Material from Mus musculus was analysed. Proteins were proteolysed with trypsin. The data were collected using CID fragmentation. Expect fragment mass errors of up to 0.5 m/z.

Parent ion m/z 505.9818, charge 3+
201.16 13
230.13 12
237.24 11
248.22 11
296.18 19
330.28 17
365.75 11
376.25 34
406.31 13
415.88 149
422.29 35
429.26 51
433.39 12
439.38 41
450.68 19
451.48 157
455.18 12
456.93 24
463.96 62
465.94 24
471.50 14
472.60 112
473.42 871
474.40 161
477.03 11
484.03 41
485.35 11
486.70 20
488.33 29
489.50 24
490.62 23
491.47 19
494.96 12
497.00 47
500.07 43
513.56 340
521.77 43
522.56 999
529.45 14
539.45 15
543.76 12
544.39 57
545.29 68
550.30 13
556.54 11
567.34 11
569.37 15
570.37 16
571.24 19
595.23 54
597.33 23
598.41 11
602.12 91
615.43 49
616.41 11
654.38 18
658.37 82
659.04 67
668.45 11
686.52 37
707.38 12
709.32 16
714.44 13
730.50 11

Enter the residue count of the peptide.
Residue count: 9.

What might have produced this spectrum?
#1 VTLDWAK[+229.1629]PK[+229.1629], 99%

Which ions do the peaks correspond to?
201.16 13 ?
230.13 12 ?
237.24 11 ?
248.22 11 ?
296.18 19 ?
330.28 17 ?
365.75 11 ?
376.25 34 y1
406.31 13 ?
415.88 149 y3^2
422.29 35 ?
429.26 51 b4
433.39 12 ?
439.38 41 ?
450.68 19 ?
451.48 157 y4^2
455.18 12 ?
456.93 24 ?
463.96 62 ?
465.94 24 ?
471.50 14 ?
472.60 112 ?
473.42 871 y2
474.40 161 y2 13C
477.03 11 ?
484.03 41 ?
485.35 11 ?
486.70 20 ?
488.33 29 ?
489.50 24 ?
490.62 23 ?
491.47 19 ?
494.96 12 ?
497.00 47 ?
500.07 43 ?
513.56 340 b7-18^2
521.77 43 ?
522.56 999 b7^2
529.45 14 ?
539.45 15 ?
543.76 12 ?
544.39 57 y5^2
545.29 68 ?
550.30 13 ?
556.54 11 ?
567.34 11 ?
569.37 15 ?
570.37 16 ?
571.24 19 ?
595.23 54 ?
597.33 23 b5-18
598.41 11 b5-18 13C
602.12 91 y6^2
615.43 49 b5
616.41 11 b5 13C
654.38 18 ?
658.37 82 y7^2
659.04 67 ?
668.45 11 ?
686.52 37 b6
707.38 12 ?
709.32 16 ?
714.44 13 ?
730.50 11 ?

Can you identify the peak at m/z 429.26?
Peak m/z 429.26 -> b4: the first 4 residues (VTLD), charge 1+.

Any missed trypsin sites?
There are none.

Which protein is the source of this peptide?
Nucleolin (Ncl, P09405), residues 637 to 645.

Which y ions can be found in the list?
y1, y2, y3, y4, y5, y6 and y7.